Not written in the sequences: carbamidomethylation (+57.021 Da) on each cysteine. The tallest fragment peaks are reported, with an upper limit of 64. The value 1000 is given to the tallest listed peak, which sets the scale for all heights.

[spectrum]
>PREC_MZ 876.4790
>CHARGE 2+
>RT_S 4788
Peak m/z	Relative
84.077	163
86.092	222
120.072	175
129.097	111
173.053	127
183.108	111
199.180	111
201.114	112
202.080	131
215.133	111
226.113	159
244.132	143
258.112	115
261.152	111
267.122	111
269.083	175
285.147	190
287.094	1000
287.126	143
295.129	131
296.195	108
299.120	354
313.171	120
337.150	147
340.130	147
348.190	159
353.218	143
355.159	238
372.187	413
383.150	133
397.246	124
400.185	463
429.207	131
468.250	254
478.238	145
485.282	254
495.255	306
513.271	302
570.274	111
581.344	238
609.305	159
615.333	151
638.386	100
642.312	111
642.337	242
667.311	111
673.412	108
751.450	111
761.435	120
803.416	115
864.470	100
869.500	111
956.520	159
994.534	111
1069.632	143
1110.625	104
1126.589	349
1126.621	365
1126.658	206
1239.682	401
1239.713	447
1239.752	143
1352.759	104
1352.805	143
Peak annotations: 173.05 b2, 244.13 y2-NH3, 261.15 y2, 269.08 b3-H2O, 287.09 b3, 348.19 y3, 372.19 a4, 383.15 b4-NH3, 400.19 b4, 478.24 y4-NH3, 495.26 y4, 513.27 b5, 642.34 y5, 1110.63 b11, 1126.59 y10, 1239.68 y11, 1352.76 y12
Likeliest peptide: DGNLIIGLSNIFFSNK
Conf.: high
Chemical formula: C80H126N20O24
Monoisotopic mass: 1750.9254 Da
Share of listed intensity explained: 38%
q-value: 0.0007
Measured neutral mass: 1750.943 Da

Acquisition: Sample conditions: organism: Helicobacter pylori. Proteins were subjected to digestion with trypsin.